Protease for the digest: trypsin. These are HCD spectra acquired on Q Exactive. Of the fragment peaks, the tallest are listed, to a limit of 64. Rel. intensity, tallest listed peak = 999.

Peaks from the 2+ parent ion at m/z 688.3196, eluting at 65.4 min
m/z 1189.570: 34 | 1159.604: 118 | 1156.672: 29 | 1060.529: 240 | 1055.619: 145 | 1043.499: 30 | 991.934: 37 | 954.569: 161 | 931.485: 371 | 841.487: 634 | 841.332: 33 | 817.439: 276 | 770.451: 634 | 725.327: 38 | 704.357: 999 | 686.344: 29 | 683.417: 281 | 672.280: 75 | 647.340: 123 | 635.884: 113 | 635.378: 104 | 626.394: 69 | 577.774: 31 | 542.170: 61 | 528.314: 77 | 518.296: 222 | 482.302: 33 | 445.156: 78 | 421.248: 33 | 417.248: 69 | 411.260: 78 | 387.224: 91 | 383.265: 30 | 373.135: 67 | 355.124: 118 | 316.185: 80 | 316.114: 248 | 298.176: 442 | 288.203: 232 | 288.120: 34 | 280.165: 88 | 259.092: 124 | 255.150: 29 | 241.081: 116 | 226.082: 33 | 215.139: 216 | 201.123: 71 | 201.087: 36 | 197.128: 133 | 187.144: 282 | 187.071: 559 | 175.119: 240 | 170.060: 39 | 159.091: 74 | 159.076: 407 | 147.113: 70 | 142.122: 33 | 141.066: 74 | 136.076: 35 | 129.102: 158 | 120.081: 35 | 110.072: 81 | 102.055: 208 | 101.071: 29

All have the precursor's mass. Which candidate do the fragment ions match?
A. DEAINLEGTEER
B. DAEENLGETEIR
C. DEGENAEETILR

Option: B; peptide: DAEENLGETEIR. Matches among the b and y ions: 3 for A, 14 for B and 2 for C.

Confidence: 99%
What each peak is: immonium E (102.055), a2 (159.076), y1 (175.119), b2 (187.071), int. AE (201.087), int. EE-18 (241.081), int. EE (259.092), a3 (288.120), y2 (288.203), b3 (316.114), int. EEN-18 (355.124), int. EEN (373.135), y3 (417.248), b4 (445.156), y4 (518.296), b5-17 (542.170), y5 (647.340), b6 (672.280), y6-18 (686.344), y6 (704.357), y7 (817.439), y8 (931.485), y9-17 (1043.499), y9 (1060.529), y10 (1189.570)